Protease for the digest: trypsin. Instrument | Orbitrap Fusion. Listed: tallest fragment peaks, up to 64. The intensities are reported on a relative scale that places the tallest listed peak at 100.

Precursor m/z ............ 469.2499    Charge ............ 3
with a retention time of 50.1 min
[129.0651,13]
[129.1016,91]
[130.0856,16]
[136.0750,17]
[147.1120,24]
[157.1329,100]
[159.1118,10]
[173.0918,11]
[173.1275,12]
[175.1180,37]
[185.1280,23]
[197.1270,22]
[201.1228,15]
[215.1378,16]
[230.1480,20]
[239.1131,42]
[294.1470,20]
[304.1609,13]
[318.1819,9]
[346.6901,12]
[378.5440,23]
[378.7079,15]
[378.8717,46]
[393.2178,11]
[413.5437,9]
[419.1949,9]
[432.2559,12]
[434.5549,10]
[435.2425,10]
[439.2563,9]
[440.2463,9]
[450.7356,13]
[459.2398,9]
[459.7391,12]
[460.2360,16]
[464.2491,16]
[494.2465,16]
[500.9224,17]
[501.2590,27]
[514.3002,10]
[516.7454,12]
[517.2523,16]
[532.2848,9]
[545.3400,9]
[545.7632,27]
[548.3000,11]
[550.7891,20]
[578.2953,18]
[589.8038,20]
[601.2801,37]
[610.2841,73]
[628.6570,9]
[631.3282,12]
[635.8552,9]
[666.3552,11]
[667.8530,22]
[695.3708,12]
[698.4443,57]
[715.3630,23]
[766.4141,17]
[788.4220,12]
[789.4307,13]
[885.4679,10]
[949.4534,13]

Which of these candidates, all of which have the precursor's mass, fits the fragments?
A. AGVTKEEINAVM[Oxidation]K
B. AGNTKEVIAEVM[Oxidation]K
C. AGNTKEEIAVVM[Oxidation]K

A, that is, AGVTKEEINAVM[Oxidation]K.

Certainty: 99%
Peaks accounted for:
mz,ion
147.11,y(1)
294.15,y(2)
393.22,y(3)
464.25,y(4)
578.30,y(5)
949.45,y(8)
589.80,y(10)^2
667.85,y(12)^2
129.07,b(2)
715.36,b(7)
129.10,y(1)-H2O
130.09,y(1)-NH3
230.15,y(2)-CH4SO
885.47,y(8)-CH4SO
635.86,y(12)-CH4SO^2
440.25,b(5)-NH3